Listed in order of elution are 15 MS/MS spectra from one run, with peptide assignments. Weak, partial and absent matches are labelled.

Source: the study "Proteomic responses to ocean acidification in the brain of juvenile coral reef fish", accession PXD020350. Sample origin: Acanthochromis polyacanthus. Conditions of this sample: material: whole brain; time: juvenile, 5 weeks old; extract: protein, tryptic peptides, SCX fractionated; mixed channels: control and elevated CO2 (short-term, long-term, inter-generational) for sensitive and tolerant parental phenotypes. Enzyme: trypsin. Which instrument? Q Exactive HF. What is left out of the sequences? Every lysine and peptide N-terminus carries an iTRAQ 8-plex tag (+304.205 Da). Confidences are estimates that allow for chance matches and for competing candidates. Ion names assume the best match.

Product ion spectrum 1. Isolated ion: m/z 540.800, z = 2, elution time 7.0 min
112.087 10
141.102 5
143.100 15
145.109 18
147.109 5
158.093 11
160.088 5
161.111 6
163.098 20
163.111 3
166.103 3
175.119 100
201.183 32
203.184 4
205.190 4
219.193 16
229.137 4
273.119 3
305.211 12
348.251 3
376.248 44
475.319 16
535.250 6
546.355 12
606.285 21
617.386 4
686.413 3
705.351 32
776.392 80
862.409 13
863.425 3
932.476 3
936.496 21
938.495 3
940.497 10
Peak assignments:
* 112.087 = imm. R-NH3
* 158.093 = y1-NH3
* 175.119 = y1
* 273.119 = y2-NH3
* 305.211 = cleaved tag
* 348.251 = a1
* 376.248 = b1
* 475.319 = b2
* 535.250 = y5
* 546.355 = b3
* 606.285 = y6
* 617.386 = b4
* 686.413 = b5-H2O
* 705.351 = y7
Shortlist:
1. AVAASSDR	likely, 80%

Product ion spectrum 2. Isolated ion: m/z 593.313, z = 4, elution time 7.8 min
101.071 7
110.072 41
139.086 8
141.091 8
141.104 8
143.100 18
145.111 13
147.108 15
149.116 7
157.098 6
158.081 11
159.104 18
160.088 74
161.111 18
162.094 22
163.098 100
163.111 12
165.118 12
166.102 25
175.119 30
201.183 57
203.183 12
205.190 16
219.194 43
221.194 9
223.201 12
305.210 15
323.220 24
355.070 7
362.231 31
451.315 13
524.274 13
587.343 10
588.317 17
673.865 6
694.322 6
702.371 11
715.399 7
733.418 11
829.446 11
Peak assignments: no ion series assigned
Shortlist: unidentified

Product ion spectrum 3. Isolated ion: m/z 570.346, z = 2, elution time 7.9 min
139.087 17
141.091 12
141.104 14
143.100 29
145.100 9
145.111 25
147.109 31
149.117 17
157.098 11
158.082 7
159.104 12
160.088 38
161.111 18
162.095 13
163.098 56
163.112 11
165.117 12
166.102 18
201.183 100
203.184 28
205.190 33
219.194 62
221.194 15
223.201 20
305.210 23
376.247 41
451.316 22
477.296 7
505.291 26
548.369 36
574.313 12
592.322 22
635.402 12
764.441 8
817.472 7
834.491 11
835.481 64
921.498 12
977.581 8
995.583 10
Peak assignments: no ion series assigned
Shortlist: unknown

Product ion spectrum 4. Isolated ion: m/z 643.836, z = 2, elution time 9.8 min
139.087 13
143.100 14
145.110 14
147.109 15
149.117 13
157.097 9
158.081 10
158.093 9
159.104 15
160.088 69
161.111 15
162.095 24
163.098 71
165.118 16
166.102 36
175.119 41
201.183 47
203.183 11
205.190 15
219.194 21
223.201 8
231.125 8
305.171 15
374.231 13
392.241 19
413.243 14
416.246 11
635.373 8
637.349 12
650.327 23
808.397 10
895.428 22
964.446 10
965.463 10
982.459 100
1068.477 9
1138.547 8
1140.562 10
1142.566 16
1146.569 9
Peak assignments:
* 158.093 = y1-NH3
* 175.119 = y1
* 392.241 = b1
* 637.349 = b4
* 650.327 = y6
* 808.397 = y8
* 895.428 = y9
Shortlist:
1. SSGTPSSGFR	likely, 80%

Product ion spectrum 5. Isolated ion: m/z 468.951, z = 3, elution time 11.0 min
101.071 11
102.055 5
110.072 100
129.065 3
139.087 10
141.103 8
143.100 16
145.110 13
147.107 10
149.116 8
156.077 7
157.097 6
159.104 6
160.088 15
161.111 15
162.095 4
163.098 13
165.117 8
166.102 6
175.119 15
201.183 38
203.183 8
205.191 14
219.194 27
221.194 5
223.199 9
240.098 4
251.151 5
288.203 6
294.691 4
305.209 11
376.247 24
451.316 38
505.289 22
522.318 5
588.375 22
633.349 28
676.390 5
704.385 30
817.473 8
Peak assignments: no ion series assigned
Shortlist: none found

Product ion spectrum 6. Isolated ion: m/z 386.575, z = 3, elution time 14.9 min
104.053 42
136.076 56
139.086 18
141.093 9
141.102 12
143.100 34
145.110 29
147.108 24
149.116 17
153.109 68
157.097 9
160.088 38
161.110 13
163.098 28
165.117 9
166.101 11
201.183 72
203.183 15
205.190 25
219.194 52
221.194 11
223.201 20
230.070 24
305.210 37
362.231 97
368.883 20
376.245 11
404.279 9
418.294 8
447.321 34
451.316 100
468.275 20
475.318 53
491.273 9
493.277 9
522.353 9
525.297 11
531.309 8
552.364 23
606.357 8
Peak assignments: no ion series assigned
Shortlist: unidentified

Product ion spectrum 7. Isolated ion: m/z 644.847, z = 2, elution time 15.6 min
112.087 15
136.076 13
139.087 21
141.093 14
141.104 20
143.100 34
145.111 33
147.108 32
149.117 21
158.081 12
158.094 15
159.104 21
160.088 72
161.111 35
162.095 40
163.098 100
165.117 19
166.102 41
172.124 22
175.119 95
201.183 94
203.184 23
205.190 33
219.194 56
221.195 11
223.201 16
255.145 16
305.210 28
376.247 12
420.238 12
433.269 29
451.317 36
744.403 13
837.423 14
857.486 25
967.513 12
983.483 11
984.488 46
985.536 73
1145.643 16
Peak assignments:
* 112.087 = imm. R-NH3
* 136.076 = imm. Y
* 158.094 = y1-NH3
* 175.119 = y1
* 837.423 = y7
Shortlist:
1. FQQTAAYR	possible, 40%

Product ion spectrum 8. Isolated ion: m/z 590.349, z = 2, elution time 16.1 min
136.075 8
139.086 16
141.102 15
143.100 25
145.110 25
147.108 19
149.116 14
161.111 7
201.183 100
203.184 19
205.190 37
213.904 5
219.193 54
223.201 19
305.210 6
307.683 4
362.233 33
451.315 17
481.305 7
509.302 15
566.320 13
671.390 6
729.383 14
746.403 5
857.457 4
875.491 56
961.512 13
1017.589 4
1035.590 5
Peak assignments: no ion series assigned
Shortlist: no peptide assigned

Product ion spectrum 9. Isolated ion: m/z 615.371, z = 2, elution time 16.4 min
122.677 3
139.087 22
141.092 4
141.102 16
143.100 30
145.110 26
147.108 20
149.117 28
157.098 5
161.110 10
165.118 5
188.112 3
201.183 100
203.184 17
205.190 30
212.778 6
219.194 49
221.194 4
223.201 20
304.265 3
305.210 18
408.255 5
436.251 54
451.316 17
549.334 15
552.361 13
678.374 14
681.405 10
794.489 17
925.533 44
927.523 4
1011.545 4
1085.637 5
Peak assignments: no ion series assigned
Shortlist: no confident match

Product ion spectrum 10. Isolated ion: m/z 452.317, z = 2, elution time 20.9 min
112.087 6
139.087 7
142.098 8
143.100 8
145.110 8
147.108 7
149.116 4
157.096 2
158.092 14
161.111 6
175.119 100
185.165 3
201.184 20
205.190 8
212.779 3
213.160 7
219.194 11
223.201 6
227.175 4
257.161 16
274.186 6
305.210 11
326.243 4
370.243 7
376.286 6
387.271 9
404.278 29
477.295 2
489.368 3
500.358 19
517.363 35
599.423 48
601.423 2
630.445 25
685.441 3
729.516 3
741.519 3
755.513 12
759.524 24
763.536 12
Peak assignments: no ion series assigned
Shortlist: no confident match

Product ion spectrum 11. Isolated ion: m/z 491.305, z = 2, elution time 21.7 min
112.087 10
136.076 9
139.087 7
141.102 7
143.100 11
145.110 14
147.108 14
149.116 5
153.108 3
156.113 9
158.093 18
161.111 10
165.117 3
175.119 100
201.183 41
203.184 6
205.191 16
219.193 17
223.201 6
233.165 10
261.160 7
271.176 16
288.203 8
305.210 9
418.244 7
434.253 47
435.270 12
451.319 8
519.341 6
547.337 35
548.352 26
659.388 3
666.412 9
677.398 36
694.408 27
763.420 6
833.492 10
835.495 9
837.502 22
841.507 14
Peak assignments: no ion series assigned
Shortlist: no confident match

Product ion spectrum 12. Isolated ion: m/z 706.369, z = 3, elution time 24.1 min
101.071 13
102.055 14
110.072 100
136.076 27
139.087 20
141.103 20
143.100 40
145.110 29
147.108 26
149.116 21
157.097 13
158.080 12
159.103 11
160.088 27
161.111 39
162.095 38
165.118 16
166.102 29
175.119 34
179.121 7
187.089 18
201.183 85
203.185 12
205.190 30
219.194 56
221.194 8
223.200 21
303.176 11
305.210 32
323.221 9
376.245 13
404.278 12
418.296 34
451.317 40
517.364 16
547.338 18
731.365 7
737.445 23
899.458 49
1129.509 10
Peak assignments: no ion series assigned
Shortlist: no reliable match

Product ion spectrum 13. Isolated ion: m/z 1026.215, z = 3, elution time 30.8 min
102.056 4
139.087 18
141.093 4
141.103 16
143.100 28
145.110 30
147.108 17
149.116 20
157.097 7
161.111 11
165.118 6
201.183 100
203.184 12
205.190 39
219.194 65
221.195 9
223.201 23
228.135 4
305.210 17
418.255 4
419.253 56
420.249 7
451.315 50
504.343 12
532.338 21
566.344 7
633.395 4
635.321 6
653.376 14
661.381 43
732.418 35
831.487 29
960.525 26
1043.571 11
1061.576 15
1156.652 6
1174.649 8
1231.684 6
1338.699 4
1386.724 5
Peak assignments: no ion series assigned
Shortlist: no peptide assigned

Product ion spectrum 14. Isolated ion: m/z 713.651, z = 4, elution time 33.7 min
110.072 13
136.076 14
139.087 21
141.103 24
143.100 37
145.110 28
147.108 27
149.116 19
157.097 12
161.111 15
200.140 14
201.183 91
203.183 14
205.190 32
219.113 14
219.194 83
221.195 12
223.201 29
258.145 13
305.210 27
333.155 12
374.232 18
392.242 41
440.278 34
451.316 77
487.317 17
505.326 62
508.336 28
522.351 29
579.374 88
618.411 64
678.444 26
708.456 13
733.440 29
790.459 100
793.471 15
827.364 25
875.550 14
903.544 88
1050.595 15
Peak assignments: no ion series assigned
Shortlist: not identified

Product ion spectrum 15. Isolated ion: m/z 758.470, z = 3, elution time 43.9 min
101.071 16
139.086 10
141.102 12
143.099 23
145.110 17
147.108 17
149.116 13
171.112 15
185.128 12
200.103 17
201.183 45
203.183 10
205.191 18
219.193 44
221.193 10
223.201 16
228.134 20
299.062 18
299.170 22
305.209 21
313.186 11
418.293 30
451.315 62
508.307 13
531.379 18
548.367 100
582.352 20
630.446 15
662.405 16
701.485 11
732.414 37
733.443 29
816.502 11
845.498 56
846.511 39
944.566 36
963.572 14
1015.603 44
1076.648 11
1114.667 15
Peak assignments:
* 101.071 = imm. Q
* 171.112 = int. VA
* 185.128 = int. AI
* 200.103 = int. QA
* 228.134 = int. VQ
* 299.170 = int. AVQ
* 305.209 = cleaved tag
* 313.186 = int. QAI
* 418.293 = b1
* 451.315 = y1
* 548.367 = y2
* 662.405 = y3
* 732.414 = b4
* 733.443 = y4
* 845.498 = b5
* 944.566 = b6
* 1015.603 = b7
* 1114.667 = b8
Shortlist:
1. INEAIVAVQAIIANPK isolated at M+1	probable, 90%
Modifications: only the fixed ones
Molecular formula: C89[13C]14H178N26[15N]2O28
Intensity explained: 58%